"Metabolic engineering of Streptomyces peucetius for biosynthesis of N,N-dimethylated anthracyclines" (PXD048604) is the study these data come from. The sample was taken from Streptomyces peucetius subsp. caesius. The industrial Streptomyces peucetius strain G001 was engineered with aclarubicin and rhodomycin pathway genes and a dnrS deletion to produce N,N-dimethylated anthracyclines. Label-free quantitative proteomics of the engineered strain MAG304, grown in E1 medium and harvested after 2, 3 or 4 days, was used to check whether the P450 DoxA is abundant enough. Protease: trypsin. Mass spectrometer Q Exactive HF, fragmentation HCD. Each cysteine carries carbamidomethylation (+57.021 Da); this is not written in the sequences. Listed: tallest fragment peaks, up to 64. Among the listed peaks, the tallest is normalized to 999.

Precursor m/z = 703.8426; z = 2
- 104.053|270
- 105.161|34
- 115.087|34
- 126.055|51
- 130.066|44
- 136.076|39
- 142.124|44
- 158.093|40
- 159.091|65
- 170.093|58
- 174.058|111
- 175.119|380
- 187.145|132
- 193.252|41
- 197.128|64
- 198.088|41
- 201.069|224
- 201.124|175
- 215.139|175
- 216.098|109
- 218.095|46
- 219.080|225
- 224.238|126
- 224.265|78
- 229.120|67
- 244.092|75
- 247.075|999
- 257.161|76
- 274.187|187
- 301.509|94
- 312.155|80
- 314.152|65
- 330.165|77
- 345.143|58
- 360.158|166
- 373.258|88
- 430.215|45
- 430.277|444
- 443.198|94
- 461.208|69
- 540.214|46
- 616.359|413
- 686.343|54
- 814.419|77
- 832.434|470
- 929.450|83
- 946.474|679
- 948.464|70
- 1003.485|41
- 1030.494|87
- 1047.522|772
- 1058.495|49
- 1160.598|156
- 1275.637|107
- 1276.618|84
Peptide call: MDLTNESWGVVR (prob. 99%)
Modifications: none | Molecular formula: C60H95N17O20S | Theoretical neutral mass: 1405.6660 Da | Mass error: +3.3 ppm | Matched intensity: 83% | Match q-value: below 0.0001
Peaks accounted for:
247.075	b2
1047.522	y9
946.474	y8
832.434	y7
430.277	y4
616.359	y5
175.119	y1
104.053	imm(M)
219.080	a2
274.187	y2
215.139	int LT
201.124	int DL-CO
360.158	b3
1160.598	y10
187.145	int LT-CO
216.098	int TN
1275.637	y11
443.198	b4-H2O
373.258	y3
1030.494	y9-NH3
929.450	y8-NH3
312.155	int DLT-H2O
814.419	y7-H2O
330.165	int DLT
257.161	y2-NH3
244.092	int NE
461.208	b4
229.120	int DL
159.091	imm(W)
197.128	int LT-H2O
345.143	int TNE
198.088	int TN-H2O
158.093	y1-NH3